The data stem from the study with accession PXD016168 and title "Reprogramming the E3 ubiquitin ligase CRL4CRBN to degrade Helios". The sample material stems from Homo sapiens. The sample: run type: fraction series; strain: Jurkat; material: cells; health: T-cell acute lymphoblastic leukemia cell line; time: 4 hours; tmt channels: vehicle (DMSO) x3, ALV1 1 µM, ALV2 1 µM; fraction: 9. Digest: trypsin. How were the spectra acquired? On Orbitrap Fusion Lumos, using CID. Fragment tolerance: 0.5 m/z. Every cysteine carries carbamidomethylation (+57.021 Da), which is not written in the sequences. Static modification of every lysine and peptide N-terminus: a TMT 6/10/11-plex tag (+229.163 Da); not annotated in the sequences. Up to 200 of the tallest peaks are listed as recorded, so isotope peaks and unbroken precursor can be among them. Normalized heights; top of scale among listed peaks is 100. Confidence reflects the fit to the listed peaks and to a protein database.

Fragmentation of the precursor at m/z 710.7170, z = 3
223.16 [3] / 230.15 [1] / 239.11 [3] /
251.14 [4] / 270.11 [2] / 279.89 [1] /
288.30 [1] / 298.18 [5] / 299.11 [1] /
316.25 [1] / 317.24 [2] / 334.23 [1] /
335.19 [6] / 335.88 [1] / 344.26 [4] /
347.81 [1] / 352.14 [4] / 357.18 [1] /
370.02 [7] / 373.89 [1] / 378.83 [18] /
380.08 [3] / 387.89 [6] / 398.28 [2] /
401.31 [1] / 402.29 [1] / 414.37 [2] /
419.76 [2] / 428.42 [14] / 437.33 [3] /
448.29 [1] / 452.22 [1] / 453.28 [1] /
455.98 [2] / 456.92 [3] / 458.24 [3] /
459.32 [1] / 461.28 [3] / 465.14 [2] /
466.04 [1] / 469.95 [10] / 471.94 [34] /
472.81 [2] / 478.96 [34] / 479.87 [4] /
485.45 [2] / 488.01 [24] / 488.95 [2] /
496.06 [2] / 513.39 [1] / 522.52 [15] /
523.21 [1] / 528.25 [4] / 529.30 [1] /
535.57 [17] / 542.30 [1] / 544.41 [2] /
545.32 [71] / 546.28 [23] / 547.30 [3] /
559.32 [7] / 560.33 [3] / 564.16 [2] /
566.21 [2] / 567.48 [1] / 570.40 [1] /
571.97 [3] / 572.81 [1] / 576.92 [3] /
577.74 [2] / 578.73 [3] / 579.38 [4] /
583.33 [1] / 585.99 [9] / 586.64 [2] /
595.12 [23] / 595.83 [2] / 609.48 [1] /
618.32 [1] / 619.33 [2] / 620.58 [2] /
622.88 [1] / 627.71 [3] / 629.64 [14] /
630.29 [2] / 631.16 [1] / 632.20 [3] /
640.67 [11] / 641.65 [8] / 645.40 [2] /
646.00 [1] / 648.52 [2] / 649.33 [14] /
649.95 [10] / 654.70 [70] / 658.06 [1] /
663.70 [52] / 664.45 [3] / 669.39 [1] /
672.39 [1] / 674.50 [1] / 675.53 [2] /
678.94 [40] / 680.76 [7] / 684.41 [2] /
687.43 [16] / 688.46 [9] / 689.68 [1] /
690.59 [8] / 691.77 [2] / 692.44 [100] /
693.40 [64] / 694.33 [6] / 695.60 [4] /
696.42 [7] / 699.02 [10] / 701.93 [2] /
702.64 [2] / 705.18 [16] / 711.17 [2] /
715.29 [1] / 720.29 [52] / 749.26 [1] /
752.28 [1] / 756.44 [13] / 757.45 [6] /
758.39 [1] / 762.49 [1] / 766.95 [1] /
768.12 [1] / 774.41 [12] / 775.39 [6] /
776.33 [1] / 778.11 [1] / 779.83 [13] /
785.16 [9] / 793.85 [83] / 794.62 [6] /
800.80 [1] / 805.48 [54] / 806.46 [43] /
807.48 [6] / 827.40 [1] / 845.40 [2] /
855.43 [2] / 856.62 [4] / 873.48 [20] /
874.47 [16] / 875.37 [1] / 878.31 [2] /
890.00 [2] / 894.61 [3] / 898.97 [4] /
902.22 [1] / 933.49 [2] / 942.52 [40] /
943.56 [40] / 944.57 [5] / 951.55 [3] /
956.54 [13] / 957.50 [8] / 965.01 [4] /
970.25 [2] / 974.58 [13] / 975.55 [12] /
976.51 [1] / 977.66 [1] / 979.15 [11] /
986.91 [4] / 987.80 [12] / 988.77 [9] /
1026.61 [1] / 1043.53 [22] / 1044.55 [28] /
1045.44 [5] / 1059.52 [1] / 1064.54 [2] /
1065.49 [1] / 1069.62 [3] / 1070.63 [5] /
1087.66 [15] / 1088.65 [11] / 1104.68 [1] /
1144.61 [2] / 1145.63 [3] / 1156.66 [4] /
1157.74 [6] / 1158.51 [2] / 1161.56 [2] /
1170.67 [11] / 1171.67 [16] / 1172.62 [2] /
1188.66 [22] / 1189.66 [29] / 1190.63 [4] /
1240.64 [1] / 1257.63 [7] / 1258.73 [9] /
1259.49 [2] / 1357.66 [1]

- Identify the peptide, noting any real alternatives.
  NGGTQSVTLTHLFPLCR
P(correct): 99%

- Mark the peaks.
  692.44,y(5)
793.85,b(13)++
545.32,y(4)
805.48,y(6)
663.70,b(11)++
720.29,b(12)++
678.94,y(11)++
942.52,y(7)
478.96,b(8)-H2O++
471.94,y(7)++
488.01,b(8)++
546.28,y(4) isotope
595.12,b(10)++
1043.53,y(8)
1188.66,b(10)
873.48,b(7)
535.57,b(9)-H2O++
687.43,b(5)
1171.67,b(10)-NH3
1087.66,b(9)
522.52,y(8)++
629.64,y(10)++
974.58,b(8)
756.44,b(6)-H2O
956.54,b(8)-H2O
774.41,b(6)
1170.67,b(10)-H2O
1088.65,b(9) isotope
585.99,b(10)-H2O++
688.46,b(5) isotope
559.32,b(4)
1257.63,y(10)
775.39,b(6) isotope
335.19,y(2)
528.25,y(4)-NH3
344.26,b(1)
1156.66,y(9)
1069.62,b(9)-H2O
560.33,b(4) isotope
458.24,b(3)
1172.62,b(10)-NH3 isotope
529.30,y(4)-NH3 isotope